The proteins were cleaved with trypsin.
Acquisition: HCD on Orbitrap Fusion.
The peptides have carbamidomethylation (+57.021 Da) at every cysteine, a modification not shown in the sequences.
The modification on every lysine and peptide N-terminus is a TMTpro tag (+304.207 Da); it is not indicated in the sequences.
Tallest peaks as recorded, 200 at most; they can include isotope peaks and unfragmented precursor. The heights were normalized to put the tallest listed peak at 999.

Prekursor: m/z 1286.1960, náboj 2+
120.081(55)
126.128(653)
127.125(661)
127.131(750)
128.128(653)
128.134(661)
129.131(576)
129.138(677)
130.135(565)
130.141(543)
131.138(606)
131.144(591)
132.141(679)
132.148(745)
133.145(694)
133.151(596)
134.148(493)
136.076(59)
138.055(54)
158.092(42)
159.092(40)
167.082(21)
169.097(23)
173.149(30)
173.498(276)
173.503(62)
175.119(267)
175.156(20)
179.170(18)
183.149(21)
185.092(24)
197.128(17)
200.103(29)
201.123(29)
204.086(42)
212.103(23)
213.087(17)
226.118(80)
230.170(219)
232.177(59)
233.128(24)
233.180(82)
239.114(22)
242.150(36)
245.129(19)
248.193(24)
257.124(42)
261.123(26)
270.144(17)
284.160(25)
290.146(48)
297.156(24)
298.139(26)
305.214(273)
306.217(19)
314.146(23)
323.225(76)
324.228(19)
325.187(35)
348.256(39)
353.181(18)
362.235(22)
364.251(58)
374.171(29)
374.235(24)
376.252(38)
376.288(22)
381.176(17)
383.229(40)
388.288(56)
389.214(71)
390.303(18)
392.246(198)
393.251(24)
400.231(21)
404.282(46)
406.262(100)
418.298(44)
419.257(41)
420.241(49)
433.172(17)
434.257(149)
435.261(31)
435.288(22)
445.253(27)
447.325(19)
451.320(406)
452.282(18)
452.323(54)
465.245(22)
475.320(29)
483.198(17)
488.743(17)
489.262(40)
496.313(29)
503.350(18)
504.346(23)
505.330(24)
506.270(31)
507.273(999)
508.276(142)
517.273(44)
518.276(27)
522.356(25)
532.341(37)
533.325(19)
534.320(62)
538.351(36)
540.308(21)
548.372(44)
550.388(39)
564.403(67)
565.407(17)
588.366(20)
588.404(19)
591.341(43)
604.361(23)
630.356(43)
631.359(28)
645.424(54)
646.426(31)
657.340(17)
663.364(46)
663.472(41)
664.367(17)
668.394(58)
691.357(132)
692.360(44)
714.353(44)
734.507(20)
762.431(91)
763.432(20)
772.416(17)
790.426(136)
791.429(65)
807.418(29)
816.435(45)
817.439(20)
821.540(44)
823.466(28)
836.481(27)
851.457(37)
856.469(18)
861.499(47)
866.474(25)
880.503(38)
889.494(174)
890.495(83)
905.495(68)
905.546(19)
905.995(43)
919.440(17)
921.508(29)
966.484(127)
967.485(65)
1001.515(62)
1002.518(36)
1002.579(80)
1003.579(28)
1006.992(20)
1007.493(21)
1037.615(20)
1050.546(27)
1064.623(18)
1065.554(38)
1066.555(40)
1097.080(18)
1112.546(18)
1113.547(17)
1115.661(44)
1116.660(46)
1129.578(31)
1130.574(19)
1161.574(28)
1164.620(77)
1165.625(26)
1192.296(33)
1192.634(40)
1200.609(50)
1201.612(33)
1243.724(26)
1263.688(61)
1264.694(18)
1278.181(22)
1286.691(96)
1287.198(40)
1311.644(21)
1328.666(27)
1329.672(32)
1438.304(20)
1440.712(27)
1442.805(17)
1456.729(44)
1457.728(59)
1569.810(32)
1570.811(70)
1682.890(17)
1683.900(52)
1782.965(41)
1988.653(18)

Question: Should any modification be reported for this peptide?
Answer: No modification to report.

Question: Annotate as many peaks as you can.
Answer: y1 175.119, y2 290.146, y3 389.214, y4 517.273, y5 630.356, y6 816.435, y8 1001.515, y9 1129.578, y10 1200.609, y11 1328.666, y12 1456.729, y13 1569.810, y14 1682.890, b1 392.246, b2 507.273, b4 691.357, b5 790.426, b6 889.494, b7 1002.579, b8 1115.661, b9 1243.724, b11 1442.805, y1-NH3 158.092, y9-NH3 1112.546, y11-NH3 1311.644, b2-H2O 489.262, b5-H2O 772.416, a1 364.251, a4 663.364, a5 762.431, a6 861.499, internal AQG 257.124, internal PSV 284.160, internal QGQ 314.146, internal PSVV 383.229, internal PSVVL 496.313, Imm-W 159.092, intact tag 305.214, reporter ion 126.128, reporter ion 127.125, reporter ion 127.131, reporter ion 128.128, reporter ion 128.134, reporter ion 129.131, reporter ion 129.138, reporter ion 130.135, reporter ion 130.141, reporter ion 131.138, reporter ion 131.144, reporter ion 132.141, reporter ion 132.148, reporter ion 133.145, reporter ion 133.151, reporter ion 134.148, intact tag M+1 306.217, b1 M+1 393.251, b2 M+1 508.276, y4 M+1 518.276, y5 M+1 631.359, a4 M+1 664.367, b4 M+1 692.360, a5 M+1 763.432, b5 M+1 791.429, y6 M+1 817.439, b6 M+1 890.495, y8 M+1 1002.518, b7 M+1 1003.579, y9-NH3 M+1 1113.547, b8 M+1 1116.660, y9 M+1 1130.574, y10 M+1 1201.612, y11 M+1 1329.672, y12 M+1 1457.728

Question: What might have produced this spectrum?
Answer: SDPSVVLLQQAQGQWLQVDR (99%)